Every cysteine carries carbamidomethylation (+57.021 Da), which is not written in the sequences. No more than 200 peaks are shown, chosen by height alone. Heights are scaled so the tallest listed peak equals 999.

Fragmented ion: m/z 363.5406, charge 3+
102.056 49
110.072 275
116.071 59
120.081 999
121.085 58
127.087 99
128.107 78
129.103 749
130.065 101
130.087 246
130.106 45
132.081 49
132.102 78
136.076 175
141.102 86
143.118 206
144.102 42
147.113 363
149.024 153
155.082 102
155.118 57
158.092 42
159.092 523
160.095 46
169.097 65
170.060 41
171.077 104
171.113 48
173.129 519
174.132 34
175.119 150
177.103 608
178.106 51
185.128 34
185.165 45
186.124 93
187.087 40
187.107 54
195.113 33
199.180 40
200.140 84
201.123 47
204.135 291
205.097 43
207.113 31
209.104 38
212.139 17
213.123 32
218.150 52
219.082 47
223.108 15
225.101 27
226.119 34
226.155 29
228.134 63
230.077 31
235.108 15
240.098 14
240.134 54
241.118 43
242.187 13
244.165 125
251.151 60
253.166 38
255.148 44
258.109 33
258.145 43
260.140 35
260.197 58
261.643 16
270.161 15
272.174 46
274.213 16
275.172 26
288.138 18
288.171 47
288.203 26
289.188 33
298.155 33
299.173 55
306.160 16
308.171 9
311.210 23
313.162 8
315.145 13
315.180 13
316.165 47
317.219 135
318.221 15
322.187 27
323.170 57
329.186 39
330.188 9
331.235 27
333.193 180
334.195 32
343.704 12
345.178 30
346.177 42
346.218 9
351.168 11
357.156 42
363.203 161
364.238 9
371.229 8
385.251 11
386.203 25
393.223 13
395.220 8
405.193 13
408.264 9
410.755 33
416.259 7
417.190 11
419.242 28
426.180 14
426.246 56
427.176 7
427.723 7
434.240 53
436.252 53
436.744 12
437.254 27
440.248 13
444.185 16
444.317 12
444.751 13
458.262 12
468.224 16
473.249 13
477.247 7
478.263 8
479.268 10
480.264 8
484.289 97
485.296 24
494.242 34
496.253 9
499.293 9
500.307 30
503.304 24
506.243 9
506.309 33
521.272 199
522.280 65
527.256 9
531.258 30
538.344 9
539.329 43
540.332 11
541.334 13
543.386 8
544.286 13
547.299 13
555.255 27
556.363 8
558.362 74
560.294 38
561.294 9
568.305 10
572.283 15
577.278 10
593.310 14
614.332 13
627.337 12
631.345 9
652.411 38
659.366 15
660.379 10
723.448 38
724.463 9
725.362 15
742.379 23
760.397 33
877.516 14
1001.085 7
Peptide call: SIKEQWLGK, confident, 99%
PTMs: none
Formula: C50H81N13O14
Calculated mass: 1087.6026 Da
Precursor mass error: -2.4 ppm
Bond coverage: 7 of 8
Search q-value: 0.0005
Source protein: AMP deaminase (NCU02979, F5HH09)
Location: 836-844
Measured neutral mass: 1087.600 Da
Stretches of unproven order: S1-I2
Matched peaks:
| m/z | ion |
|---|---|
| 147.11 | y1 |
| 204.14 | y2 |
| 317.22 | y3 |
| 503.30 | y4 |
| 760.40 | y6 |
| 444.75 | y7++ |
| 201.12 | b2 |
| 458.26 | b4 |
| 129.10 | y1-H2O |
| 130.09 | y1-NH3 |
| 186.12 | y2-H2O |
| 187.11 | y2-NH3 |
| 614.33 | y5-NH3 |
| 742.38 | y6-H2O |
| 311.21 | b3-H2O |
| 440.25 | b4-H2O |
| 568.31 | b5-H2O |
| 434.24 | b7-H2O++ |
| 173.13 | a2 |
| 371.23 | int(IKE) |
| 386.20 | int(KEQ) |
| 426.18 | int(EQW-H2O) |
| 444.19 | int(EQW) |
| 572.28 | int(KEQW) |
| 102.06 | Imm-E |
| 159.09 | Imm-W |
| 130.11 | y1-H2O isotope |
| 160.10 | Imm-W isotope |
| 174.13 | a2 isotope |
| 318.22 | y3 isotope |

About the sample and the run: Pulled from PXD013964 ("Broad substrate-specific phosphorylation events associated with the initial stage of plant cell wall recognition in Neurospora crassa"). The analysed material came from Neurospora crassa. Experimental condition: strain: FGSC 2489; genotype: wild type; medium: Vogel's salts, pre-grown on 2% sucrose; treatment: D-galacturonic acid + L-rhamnose; dose: 1 mM each; time: 2 minute. The enzyme used for digestion was trypsin. Note that the instrument was Q Exactive.